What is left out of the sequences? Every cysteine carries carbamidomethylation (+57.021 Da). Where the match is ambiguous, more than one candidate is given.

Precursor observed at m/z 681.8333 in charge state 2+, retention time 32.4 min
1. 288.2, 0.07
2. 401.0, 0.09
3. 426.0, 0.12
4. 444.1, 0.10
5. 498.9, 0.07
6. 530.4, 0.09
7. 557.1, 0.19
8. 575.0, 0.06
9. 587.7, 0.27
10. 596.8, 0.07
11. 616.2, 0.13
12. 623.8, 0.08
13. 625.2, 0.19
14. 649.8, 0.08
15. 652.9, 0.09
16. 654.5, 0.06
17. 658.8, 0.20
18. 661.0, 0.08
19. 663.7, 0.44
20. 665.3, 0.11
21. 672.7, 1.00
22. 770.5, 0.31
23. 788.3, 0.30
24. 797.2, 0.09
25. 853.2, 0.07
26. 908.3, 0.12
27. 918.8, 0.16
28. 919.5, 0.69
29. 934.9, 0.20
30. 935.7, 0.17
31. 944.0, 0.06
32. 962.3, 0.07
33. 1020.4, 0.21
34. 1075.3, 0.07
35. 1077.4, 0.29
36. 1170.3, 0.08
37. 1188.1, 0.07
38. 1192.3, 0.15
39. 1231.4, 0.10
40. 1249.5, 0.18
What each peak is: {"y2": 288.2, "y3": 401.0, "b5-H2O": 426.0, "b5": 444.1, "y9-H2O 2+ or y4": 530.4, "b6-H2O": 557.1, "b6": 575.0, "y10-H2O 2+": 587.7, "y10 2+": 596.8, "y11-H2O 2+": 616.2, "y11 2+": 625.2, "prec-H2O 2+": 672.7, "y6": 788.3, "y7": 919.5, "b9": 962.3, "y8": 1020.4, "b10": 1075.3, "y9": 1077.4, "y10": 1192.3, "y11-H2O": 1231.4, "y11": 1249.5}
Matches:
  IGDGTMT[+27.9949]EEIIR (probable, 85%)
Calculated monoisotopic mass: 1361.6497 Da
Explained intensity: 64%
Protein's organism: Trichococcus patagoniensis

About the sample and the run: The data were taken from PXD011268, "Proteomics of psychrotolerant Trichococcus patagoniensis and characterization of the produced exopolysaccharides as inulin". The sample originates from Trichococcus patagoniensis. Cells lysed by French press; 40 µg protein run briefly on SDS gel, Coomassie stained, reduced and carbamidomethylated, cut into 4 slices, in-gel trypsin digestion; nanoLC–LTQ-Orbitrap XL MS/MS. Sample conditions: strain: DSM 18806T; material: cells; treatment: growth at 30 °C; extract: French press lysate, in-gel tryptic digest; fraction: gel slice a. Digestion protease: trypsin. The peptide ions were fragmented by CID. Expect fragment mass errors of up to 0.5 m/z.